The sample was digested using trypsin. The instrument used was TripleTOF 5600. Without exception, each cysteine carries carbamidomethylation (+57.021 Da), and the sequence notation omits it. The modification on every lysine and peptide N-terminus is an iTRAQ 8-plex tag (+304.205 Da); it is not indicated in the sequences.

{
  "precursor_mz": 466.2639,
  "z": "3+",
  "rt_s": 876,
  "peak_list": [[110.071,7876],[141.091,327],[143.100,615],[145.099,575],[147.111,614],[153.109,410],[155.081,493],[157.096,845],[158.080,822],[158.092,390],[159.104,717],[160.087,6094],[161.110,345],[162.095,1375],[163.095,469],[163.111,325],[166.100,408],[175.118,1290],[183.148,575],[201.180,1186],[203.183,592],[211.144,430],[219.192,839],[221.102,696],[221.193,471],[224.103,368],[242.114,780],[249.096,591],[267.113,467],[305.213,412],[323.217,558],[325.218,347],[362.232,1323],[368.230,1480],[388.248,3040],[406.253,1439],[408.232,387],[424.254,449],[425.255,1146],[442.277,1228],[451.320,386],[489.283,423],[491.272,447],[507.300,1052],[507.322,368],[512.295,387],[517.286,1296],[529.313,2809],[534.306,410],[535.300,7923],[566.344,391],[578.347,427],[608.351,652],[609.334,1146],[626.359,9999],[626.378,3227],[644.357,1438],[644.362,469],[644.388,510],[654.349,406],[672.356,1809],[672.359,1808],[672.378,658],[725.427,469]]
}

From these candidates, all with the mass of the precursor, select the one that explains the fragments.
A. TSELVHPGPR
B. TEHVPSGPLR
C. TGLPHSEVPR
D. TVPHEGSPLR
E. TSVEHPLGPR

Select B (TEHVPSGPLR). Matched b and y fragment ions: 2 for A, 6 for B, 2 for C, 3 for D and 3 for E.

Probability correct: 99%
Peak identities: immonium H = 110.071; int. GP = 155.081; y1-NH3 = 158.092; y1 = 175.118; int. PL-CO = 183.148; int. PL = 211.144; int. PSG-H2O = 224.103; int. PSG = 242.114; whole tag = 305.213; y3-NH3 = 368.230; y4 = 442.277; b2-H2O = 517.286; b2 = 535.300; y6-H2O = 608.351; y6-NH3 = 609.334; y6 = 626.359; a3 = 644.362; b3-H2O = 654.349; b3 = 672.359; y7 = 725.427